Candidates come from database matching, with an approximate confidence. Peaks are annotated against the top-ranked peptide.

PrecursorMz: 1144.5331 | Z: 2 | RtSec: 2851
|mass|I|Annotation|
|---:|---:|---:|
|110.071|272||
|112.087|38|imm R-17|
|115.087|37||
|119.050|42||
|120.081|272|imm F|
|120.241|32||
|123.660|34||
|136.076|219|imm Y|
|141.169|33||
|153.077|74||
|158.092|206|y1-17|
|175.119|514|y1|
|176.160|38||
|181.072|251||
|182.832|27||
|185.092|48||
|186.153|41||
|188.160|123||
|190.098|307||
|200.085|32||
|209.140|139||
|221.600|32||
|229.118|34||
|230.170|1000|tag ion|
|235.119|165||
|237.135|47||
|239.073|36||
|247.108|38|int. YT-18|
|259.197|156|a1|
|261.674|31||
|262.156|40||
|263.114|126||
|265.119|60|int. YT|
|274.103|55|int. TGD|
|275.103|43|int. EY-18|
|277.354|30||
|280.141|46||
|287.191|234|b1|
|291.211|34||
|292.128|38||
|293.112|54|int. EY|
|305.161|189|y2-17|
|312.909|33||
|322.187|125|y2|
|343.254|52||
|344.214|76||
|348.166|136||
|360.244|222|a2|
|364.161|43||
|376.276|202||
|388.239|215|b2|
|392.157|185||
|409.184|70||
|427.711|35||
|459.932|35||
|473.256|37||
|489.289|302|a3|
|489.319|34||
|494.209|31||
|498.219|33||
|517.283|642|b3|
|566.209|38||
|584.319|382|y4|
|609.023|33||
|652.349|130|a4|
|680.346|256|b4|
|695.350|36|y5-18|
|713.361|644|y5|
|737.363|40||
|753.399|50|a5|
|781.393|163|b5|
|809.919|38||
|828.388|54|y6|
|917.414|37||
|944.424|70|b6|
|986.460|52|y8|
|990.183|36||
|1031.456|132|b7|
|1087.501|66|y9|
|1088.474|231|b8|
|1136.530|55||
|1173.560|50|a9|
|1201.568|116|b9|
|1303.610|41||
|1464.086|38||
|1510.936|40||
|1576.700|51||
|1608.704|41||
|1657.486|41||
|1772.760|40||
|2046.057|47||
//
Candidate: [TMT6plex]-GTEYTM[Dioxidation]SGLTTGDEYVFR, high, 90%
PTMs: a TMT 6/10/11-plex tag on the N-terminus and dioxidation on M6
Chemical formula: C96[13C]4H151N22[15N]O36S
Theoretical neutral mass: 2287.0517 Da
Precursor error: -0.0 ppm
Bond coverage: 15 of 17
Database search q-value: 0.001
From protein: Titin (Ttn, A2ASS6)
Location: 27928-27945

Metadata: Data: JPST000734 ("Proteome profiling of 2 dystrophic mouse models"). organism=Mus musculus. Recorded for this sample: strain: C57BL/6 background; material: tibialis anterior muscle; health: mixed: healthy and Duchenne muscular dystrophy models; time: 80 weeks of age; multiplexed genotypes: wild type, mdx, mdx52 (3 mice each); fraction: IEF fraction 23. Enzyme used for proteolysis: trypsin. Spectra from Q Exactive, fragmentation method HCD.